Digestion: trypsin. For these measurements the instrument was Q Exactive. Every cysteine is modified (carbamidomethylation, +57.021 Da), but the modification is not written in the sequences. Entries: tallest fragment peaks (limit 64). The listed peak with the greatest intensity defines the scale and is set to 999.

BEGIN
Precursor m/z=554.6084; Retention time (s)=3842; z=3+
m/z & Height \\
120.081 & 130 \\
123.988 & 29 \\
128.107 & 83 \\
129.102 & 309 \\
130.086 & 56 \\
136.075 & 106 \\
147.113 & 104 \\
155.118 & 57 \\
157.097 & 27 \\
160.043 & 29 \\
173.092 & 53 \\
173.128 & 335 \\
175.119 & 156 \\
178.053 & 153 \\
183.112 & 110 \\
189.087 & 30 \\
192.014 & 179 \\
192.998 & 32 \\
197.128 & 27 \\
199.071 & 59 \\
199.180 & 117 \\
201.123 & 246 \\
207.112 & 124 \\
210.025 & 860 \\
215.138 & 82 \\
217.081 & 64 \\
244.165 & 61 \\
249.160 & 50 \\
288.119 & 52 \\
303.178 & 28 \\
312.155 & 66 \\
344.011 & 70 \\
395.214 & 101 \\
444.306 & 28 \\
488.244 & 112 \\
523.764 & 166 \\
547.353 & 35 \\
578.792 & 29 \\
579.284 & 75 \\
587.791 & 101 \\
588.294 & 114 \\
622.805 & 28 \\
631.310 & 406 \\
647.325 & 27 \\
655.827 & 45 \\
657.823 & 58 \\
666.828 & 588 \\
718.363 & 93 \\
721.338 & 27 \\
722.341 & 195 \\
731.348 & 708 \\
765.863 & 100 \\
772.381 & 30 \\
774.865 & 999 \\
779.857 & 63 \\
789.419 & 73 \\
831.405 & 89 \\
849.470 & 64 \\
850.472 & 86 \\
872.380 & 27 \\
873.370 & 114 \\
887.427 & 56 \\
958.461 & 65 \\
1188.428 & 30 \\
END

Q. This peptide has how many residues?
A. It contains 15 residues.

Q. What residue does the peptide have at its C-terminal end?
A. R (arginine).

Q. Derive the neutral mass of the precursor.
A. 1660.803 Da = 3 × (m/z − 1.00728).

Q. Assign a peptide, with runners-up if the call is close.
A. {"LSEASQAADESERIR": 0.99}

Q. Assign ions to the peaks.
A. a2 at 173.128 | y1 at 175.119 | b2-H2O at 183.112 | internal SE-CO at 189.087 | internal SE-H2O at 199.071 | b2 at 201.123 | internal SE at 217.081 | internal SEA at 288.119 | b3-H2O at 312.155 | y6^2+ at 395.214 | y3 at 444.306 | y9^2+ at 523.764 | y10-H2O^2+ at 578.792 | y10-NH3^2+ at 579.284 | y10^2+ at 587.791 | y10^2+ isotope at 588.294 | y11^2+ at 631.310 | y12-H2O^2+ at 657.823 | y12^2+ at 666.828 | y13-H2O^2+ at 722.341 | y13^2+ at 731.348 | y14-H2O^2+ at 765.863 | y14^2+ at 774.865 | y6 at 789.419 | prec^2+ at 831.405 | y7-NH3 at 887.427 | y8-NH3 at 958.461